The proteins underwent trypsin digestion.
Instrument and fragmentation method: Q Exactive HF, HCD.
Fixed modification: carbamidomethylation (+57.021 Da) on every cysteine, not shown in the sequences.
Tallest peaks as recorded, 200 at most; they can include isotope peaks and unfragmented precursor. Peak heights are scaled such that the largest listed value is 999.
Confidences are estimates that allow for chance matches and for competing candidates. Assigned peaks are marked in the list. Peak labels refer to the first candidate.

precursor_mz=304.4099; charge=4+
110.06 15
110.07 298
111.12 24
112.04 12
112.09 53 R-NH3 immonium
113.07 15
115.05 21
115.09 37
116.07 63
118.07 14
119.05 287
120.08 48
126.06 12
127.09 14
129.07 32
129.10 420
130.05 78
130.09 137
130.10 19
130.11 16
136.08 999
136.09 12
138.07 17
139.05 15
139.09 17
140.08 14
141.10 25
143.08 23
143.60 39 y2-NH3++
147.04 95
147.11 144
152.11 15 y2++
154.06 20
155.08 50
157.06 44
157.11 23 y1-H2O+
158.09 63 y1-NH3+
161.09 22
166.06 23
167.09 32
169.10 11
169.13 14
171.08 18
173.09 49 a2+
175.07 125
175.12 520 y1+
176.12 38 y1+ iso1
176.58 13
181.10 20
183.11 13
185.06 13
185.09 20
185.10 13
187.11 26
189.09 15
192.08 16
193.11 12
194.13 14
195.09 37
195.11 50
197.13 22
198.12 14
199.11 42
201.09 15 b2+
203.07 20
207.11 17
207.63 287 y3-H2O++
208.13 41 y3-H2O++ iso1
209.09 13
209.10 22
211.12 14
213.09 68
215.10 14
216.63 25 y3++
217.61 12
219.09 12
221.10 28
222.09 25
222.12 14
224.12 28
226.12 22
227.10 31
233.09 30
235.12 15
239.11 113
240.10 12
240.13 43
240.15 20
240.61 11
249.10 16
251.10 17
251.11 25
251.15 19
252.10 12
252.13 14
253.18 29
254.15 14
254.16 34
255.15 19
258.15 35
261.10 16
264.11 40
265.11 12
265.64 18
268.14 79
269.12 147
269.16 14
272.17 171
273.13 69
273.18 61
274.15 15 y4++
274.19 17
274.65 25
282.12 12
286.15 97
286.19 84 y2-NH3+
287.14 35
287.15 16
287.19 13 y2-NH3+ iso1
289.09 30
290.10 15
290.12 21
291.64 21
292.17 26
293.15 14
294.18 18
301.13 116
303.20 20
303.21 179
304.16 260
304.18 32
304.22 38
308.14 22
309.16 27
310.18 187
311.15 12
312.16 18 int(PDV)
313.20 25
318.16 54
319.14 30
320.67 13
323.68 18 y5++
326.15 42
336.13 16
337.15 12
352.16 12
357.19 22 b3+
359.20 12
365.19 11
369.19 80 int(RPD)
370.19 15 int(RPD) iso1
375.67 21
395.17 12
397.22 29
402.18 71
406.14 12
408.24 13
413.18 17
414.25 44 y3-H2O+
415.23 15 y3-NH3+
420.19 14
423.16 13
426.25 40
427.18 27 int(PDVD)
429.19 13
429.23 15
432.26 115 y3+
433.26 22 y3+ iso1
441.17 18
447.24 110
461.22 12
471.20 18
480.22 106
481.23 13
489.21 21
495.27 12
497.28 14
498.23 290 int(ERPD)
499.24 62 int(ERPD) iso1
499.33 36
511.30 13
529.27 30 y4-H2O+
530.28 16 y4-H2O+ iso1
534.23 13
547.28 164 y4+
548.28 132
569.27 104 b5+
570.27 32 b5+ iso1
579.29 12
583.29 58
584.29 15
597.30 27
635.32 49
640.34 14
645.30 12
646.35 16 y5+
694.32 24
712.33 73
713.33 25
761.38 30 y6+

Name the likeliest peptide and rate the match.
AERPDVDEKR
Chance of being right: 0.99

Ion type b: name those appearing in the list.
b2, b3 and b5.

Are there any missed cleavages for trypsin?
The enzyme failed to cut after K9, giving a count of 1.

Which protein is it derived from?
Cytoplasmic dynein 1 heavy chain 1 (Dync1h1, Q9JHU4), residues 3717 to 3726.